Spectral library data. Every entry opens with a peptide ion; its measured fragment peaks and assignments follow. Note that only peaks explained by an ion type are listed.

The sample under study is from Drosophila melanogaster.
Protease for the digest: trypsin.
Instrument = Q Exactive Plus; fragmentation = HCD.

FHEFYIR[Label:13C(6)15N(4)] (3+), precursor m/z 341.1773
(84.05, 4) [imm. E-H2O],
(86.10, 56) [imm. L/I],
(102.06, 5) [imm. E],
(110.07, 9) [imm. H],
(120.08, 60) [imm. F],
(136.08, 100) [imm. Y],
(185.13, 37) [y1],
(231.14, 3) [y3^2],
(285.13, 29) [b2],
(298.21, 82) [y2],
(386.18, 2) [a3],
(396.17, 5) [b3-H2O],
(414.18, 38) [b3],
(437.73, 4) [y6^2],
(461.28, 24) [y3],
(533.25, 5) [a4],
(543.24, 4) [b4-H2O],
(561.25, 11) [b4]
Certainty: 99%

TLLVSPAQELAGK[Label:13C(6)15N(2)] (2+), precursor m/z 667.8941
(101.07, 5) [imm. Q],
(137.12, 9) [y1-H2O],
(155.13, 6) [y1],
(185.13, 6) [internal LA],
(185.17, 49) [internal LV-CO],
(187.14, 68) [a2],
(199.18, 6) [internal LL-CO],
(212.15, 4) [y2],
(213.16, 31) [internal LV],
(215.14, 100) [b2],
(227.18, 5) [internal LL],
(300.19, 7) [internal LVS],
(328.22, 59) [b3],
(399.30, 5) [a4],
(411.23, 7) [y8^2],
(427.29, 8) [b4],
(454.75, 11) [y9^2],
(821.46, 48) [y8],
(908.49, 75) [y9],
(1007.56, 38) [y10],
(1120.65, 26) [y11]
Certainty: 99%

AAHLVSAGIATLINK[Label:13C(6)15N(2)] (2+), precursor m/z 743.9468
(110.07, 40) [imm. H],
(137.12, 21) [y1-H2O],
(155.13, 11) [y1],
(185.13, 15) [internal IA],
(185.17, 8) [internal LV-CO],
(187.14, 5) [internal TL-CO],
(197.13, 6) [internal TL-H2O],
(199.18, 8) [internal LI-CO],
(213.16, 6) [internal LV],
(215.14, 11) [internal TL],
(223.16, 7) [internal HL-CO],
(227.18, 5) [internal LI],
(228.13, 8) [internal IN],
(251.15, 18) [internal HL],
(262.13, 10) [b3-H2O],
(269.17, 33) [y2],
(280.14, 100) [b3],
(365.23, 16) [y3-NH3],
(382.25, 15) [y3],
(393.22, 70) [b4],
(464.30, 8) [a5],
(487.78, 6) [b11-H2O^2],
(492.29, 51) [b5],
(495.34, 8) [y4],
(496.78, 6) [b11^2],
(544.32, 5) [b12-H2O^2],
(561.31, 6) [b6-H2O],
(579.33, 12) [b6],
(596.39, 9) [y5],
(632.36, 11) [b7-H2O],
(650.36, 7) [b7],
(667.42, 13) [y6],
(672.91, 44) [y13^2],
(707.38, 8) [b8],
(820.47, 11) [b9],
(837.53, 24) [y8],
(891.51, 8) [b10],
(908.57, 15) [y9],
(992.56, 6) [b11],
(995.60, 64) [y10],
(1087.63, 8) [b12-H2O],
(1094.67, 64) [y11],
(1207.75, 31) [y12],
(1218.72, 9) [b13]
Certainty: 99%